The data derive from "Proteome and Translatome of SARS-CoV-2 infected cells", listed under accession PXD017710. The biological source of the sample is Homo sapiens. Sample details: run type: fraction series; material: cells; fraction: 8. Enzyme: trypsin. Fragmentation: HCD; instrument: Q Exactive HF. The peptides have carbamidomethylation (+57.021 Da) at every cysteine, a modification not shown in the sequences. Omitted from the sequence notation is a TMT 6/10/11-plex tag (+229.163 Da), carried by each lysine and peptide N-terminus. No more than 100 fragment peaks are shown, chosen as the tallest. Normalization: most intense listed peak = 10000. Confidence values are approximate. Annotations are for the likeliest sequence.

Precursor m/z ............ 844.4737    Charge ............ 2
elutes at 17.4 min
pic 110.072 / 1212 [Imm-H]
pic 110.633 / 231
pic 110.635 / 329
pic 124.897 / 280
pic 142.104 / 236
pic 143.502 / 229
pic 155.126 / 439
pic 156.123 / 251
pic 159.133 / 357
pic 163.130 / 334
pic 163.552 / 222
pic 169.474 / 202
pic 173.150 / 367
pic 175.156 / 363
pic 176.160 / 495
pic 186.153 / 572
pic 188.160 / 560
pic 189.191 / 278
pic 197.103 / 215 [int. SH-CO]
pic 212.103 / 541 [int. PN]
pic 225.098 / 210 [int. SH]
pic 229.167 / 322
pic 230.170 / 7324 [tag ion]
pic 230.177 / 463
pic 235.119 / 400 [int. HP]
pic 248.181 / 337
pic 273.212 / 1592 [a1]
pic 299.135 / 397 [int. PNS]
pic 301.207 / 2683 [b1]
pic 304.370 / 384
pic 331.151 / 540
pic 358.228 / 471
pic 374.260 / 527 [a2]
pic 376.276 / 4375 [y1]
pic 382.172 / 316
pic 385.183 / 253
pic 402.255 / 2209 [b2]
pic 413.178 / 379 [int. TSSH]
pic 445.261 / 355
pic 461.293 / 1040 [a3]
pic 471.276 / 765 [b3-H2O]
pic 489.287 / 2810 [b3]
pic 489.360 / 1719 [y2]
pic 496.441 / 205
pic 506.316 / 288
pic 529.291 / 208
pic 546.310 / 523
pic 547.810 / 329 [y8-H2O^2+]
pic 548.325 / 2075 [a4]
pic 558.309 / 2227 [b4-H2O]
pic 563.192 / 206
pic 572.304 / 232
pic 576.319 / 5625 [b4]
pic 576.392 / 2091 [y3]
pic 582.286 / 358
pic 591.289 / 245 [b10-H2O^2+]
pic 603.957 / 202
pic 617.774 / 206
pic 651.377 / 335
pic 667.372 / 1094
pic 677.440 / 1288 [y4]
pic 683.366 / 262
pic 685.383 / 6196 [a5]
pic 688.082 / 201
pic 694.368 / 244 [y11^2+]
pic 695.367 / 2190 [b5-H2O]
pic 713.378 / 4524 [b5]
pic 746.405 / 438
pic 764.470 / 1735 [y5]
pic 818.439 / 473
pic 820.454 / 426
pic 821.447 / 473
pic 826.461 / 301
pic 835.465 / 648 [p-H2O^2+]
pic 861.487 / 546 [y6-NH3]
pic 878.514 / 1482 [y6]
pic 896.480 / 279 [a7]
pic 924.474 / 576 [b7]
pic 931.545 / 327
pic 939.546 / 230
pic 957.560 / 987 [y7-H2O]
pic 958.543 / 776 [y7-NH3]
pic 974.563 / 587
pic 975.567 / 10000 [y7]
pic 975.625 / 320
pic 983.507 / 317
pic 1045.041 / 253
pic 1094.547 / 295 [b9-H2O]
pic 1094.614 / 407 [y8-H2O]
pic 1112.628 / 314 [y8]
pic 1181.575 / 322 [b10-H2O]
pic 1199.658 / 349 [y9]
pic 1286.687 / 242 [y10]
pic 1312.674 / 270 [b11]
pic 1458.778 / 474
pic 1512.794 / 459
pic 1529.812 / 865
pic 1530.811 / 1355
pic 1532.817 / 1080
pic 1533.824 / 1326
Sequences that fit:
1. ATSSHPNSTSLK | firm, 99%
Mods: only the fixed ones
Molecular formula: C66[13C]8H124N18[15N]2O24
Share of listed intensity explained: 76%
Organism: Homo sapiens
Residues whose order the peaks leave open: none